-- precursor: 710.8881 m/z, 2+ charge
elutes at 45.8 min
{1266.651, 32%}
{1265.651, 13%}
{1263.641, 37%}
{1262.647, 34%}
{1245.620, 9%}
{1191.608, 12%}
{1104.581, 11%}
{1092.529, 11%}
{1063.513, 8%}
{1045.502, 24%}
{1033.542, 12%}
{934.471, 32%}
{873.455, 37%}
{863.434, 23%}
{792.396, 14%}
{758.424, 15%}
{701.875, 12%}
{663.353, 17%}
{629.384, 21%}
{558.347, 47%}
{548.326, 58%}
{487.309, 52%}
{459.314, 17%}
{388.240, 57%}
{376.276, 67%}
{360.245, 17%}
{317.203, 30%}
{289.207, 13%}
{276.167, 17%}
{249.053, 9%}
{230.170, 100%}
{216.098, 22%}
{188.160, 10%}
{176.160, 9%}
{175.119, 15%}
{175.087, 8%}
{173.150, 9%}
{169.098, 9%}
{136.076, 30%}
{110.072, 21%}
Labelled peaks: 230.170 is whole tag; 289.207 is a(1); 317.203 is b(1); 360.245 is a(2); 376.276 is y(1); 388.240 is b(2); 459.314 is a(3); 487.309 is b(3); 548.326 is y(3); 558.347 is b(4); 629.384 is b(5); 663.353 is y(4); 758.424 is b(6); 792.396 is y(5); 863.434 is y(6); 873.455 is b(7); 934.471 is y(7); 1033.542 is y(8); 1045.502 is b(9); 1104.581 is y(9)
Rank 1: [TMT6plex]-SAVAAEDGDK[TMT6plex] 99%
Modified residues: a TMT 6/10/11-plex tag on the N-terminus and a TMT 6/10/11-plex tag on K10; Molecular formula: C54[13C]8H103N13[15N]2O22; Calculated mass: 1419.7611 Da; Intensity explained: 67%; From protein: EG:100G10.7 protein (Spg7, O76867); Position in protein: 116-125; Protein's organism: Drosophila melanogaster; Residues whose order the peaks leave open: G8-D9

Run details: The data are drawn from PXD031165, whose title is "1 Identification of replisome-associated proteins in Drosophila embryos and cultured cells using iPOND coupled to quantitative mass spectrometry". Species: Drosophila melanogaster. The sample: extract: iPOND streptavidin pull-down of EdU-labelled nascent chromatin; multiplexed conditions: EdU pulse and thymidine chase replicates. Protease: trypsin. Ion dissociation was performed by HCD.